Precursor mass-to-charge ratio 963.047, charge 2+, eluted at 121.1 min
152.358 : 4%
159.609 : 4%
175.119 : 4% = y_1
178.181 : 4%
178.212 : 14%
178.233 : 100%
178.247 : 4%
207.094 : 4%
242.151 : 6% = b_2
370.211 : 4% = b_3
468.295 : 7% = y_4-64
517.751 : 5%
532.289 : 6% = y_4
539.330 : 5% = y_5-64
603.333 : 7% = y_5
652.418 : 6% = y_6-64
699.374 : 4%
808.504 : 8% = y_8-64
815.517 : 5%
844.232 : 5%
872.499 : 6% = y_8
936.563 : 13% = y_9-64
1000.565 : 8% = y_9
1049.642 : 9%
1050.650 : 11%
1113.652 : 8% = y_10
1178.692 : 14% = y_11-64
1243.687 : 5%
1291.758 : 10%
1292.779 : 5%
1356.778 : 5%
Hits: {"IQQSLLEIQGVIAPLM[Oxidation]R": "99%"}
Share of listed intensity explained: 34% | Bonds covered: 8 of 16 | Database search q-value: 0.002 | Observed mass: 1924.079 Da | Order not shown by the fragments: I1-Q2, S4-E7, G10-I12, P14-M16

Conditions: Organism: Arabidopsis thaliana. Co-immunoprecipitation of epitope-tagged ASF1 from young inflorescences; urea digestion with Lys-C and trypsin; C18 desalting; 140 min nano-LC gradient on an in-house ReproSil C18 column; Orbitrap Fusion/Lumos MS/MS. Sample details: strain: Col-0; method: IP-MS, 140 min gradient, Orbitrap. The digestion used trypsin. Fragmentation mode: HCD.